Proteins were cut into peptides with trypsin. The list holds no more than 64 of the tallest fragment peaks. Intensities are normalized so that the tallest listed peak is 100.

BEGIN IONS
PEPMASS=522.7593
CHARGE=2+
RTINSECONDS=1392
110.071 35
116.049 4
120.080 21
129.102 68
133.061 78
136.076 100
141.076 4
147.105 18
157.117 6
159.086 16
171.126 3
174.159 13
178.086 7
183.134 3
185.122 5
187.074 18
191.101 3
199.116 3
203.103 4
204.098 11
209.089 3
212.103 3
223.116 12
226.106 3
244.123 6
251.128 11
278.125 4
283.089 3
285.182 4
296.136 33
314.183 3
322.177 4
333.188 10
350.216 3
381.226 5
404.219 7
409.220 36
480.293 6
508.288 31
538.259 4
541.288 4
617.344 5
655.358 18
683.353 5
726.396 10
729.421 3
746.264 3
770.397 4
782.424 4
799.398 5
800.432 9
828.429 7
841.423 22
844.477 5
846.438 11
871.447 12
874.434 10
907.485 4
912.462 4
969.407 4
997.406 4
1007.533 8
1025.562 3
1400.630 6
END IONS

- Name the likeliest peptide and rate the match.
  1. SAHLVFADAN (prob. 99%)

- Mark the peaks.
  y1 at 133.06, b4 at 409.22, imm H at 110.07, b3 at 296.14, b5 at 508.29, b8 at 841.42, imm F at 120.08, b6 at 655.36, y2-NH3 at 187.07, y2 at 204.10, b7 at 726.40, a5 at 480.29, a4 at 381.23, b9 at 912.46, b3-H2O at 278.13, int. HLV at 350.22

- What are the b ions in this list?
  b3, b4, b5, b6, b7, b8 and b9.

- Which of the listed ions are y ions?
  y1 and y2.

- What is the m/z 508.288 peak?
  Peak m/z 508.288 -> b5: the first 5 residues (SAHLV), charge 1+.

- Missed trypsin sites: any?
  No.